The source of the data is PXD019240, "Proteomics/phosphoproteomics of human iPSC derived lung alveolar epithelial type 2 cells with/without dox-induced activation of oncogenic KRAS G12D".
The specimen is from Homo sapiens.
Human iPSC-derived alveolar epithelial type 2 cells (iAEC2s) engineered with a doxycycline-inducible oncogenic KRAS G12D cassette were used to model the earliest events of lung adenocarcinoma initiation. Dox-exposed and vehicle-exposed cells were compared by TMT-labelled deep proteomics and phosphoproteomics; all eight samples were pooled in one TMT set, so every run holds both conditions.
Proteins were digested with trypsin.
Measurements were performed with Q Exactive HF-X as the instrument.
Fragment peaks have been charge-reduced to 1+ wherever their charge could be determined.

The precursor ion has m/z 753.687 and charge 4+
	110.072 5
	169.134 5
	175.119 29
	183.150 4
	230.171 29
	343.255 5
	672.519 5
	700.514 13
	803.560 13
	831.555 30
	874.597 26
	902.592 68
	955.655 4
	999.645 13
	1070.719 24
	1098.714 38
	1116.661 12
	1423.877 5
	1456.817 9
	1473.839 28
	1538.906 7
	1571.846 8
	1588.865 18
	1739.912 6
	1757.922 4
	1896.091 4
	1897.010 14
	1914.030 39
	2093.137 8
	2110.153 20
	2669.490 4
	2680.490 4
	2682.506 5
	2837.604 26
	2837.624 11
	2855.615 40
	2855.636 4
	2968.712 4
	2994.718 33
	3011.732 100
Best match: (tmt)-LK(tmt)MAPVPLDDSNRPASLTK(tmt)DR (high)
Modifications: a TMT 6/10/11-plex tag on the N-terminus, a TMT 6/10/11-plex tag on K2 and a TMT 6/10/11-plex tag on K19
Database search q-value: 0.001
Protein: Bcl-2-associated transcription factor 1 (BCLAF1, Q9NYF8)
Residues: 549-569
Fragment matches: p at 3011.732, b4 at 902.592, y15 at 1914.030, b6 at 1098.714, b3 at 831.555, whole tag at 230.171, y1 at 175.119, y11 at 1473.839, a4 at 874.597, a6 at 1070.719, y17 at 2110.153, y12 at 1588.865, y15-NH3 at 1897.010, b2 at 700.514, a3 at 803.560, b5 at 999.645, y8 at 1116.661, b20 at 2837.624, y11-NH3 at 1456.817, y17-NH3 at 2093.137, y12-NH3 at 1571.846, b10 at 1538.906, b9 at 1423.877, b1 at 343.255, a2 at 672.519, b13 at 1896.091, y20 at 2669.490